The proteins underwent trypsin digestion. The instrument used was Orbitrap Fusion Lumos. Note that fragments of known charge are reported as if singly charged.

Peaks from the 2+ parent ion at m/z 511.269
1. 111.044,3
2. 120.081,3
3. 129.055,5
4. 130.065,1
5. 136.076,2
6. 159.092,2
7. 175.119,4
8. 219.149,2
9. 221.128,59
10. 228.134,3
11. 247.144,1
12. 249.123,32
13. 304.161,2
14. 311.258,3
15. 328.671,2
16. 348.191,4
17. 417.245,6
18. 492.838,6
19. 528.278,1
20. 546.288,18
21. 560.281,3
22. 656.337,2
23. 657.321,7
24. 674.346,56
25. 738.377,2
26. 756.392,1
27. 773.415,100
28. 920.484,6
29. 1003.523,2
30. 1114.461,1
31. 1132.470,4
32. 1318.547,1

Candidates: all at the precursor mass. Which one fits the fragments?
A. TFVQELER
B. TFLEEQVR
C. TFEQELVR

TFVQELER, labeled A.

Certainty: 0.99
Matched peaks: 120.081 [immonium F] | 175.119 [y1] | 219.149 [internal FV-CO] | 221.128 [a2] | 228.134 [internal VQ] | 247.144 [internal FV] | 249.123 [b2] | 304.161 [y2] | 328.671 [y5-H2O++] | 348.191 [b3] | 417.245 [y3] | 528.278 [y4-H2O] | 546.288 [y4] | 656.337 [y5-H2O] | 657.321 [y5-NH3] | 674.346 [y5] | 756.392 [y6-NH3] | 773.415 [y6] | 920.484 [y7]